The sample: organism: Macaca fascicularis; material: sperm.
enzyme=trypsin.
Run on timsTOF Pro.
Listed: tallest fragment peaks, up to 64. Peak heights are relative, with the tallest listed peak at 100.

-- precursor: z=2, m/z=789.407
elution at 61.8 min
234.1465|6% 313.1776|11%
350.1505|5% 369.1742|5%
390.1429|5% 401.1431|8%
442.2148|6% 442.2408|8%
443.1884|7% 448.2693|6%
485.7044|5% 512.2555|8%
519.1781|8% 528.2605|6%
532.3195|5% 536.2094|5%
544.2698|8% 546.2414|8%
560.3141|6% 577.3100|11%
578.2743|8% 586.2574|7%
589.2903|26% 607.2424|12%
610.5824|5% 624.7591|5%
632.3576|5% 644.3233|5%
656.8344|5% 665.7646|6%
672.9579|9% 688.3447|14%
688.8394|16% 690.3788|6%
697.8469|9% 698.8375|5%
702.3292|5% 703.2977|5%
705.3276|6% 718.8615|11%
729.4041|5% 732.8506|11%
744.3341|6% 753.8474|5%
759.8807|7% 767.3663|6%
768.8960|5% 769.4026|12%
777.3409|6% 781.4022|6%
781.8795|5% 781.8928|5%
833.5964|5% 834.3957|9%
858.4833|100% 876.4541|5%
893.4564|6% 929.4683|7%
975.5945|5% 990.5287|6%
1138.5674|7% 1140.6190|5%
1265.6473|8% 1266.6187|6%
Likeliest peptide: AIQEFMPALETLSK
Assignment confidence: 90%
Other contenders: n/a
Formula: C71H116N16O22S
Monoisotopic mass: 1576.8171 Da
Cleavages seen: 6 of 13
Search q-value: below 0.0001
Stretches of unproven order: A1-Q3, E4-F5, P7-L9, T11-L12, S13-K14
Ions assigned: y8 = 858.4833, b5 = 589.2903, y12-NH3++ = 688.8394, y12-H2O++ = 688.3447, y5 = 577.3100, b3 = 313.1776, y11 = 1265.6473, y4 = 448.2693, y2 = 234.1465, b6-NH3 = 703.2977, int(QEFM) = 536.2094, b6-H2O = 702.3292